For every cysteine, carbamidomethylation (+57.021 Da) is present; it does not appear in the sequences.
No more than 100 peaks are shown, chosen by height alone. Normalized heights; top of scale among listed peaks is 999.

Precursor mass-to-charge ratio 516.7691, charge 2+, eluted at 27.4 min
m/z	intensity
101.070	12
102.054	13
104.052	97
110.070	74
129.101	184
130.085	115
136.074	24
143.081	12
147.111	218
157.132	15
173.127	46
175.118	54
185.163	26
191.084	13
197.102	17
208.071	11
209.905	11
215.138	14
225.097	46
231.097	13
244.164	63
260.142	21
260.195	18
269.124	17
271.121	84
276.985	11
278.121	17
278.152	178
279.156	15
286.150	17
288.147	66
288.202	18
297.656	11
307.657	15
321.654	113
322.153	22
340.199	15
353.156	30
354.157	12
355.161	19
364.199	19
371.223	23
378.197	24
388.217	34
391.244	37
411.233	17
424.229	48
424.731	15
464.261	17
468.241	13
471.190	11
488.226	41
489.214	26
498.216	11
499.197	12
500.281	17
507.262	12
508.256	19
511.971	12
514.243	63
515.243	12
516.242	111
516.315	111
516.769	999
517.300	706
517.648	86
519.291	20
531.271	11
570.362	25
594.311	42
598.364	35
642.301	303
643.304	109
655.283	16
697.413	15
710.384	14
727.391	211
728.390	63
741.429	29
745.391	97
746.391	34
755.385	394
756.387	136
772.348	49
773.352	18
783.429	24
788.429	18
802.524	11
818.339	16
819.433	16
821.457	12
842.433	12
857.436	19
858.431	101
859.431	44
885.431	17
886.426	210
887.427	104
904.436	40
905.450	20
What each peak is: 147.111 -> y1; 278.152 -> y2; 519.291 -> y4; 745.391 -> y6; 288.147 -> b2; 514.243 -> b4; 642.301 -> b5; 321.654 -> b5^2; 755.385 -> b6; 378.197 -> b6^2; 886.426 -> b7; 129.101 -> y1-18; 130.085 -> y1-17; 260.142 -> y2-18; 727.391 -> y6-18; 364.199 -> y6-18^2; 271.121 -> b2-17; 858.431 -> a7; 508.256 -> precursor-17^2; 516.769 -> precursor^2; 355.161 -> int PEQ; 468.241 -> int PEQI; 101.070 -> immonium Q; 102.054 -> immonium E; 104.052 -> immonium M; 279.156 -> y2 M+1; 322.153 -> b5^2 M+1; 515.243 -> b4 M+1; 643.304 -> b5 M+1; 728.390 -> y6-18 M+1; 746.391 -> y6 M+1; 756.387 -> b6 M+1; 859.431 -> a7 M+1; 887.427 -> b7 M+1
Candidate peptides:
  MRPEQIMK (95%)
Modifications: none; Calculated monoisotopic mass: 1031.5256 Da; Precursor error: -1.9 ppm; Explained intensity: 63%; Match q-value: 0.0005; Protein: V-type proton ATPase 16 kDa proteolipid subunit c (ATP6V0C, P27449); Protein positions: 47-54; Termini: one end was not made by the enzyme; Stretches of unproven order: M1-R2, P3-E4

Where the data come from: The sample is from Homo sapiens. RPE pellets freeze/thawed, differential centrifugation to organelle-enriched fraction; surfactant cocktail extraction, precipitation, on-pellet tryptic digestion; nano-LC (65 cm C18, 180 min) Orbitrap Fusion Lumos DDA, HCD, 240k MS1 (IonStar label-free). Conditions of this sample: material: retinal pigment epithelium, organelle-enriched fraction; clinical group: early AMD (Minnesota Grading System stage 2). Cleavage enzyme: trypsin. Note that the instrument was Orbitrap Fusion Lumos.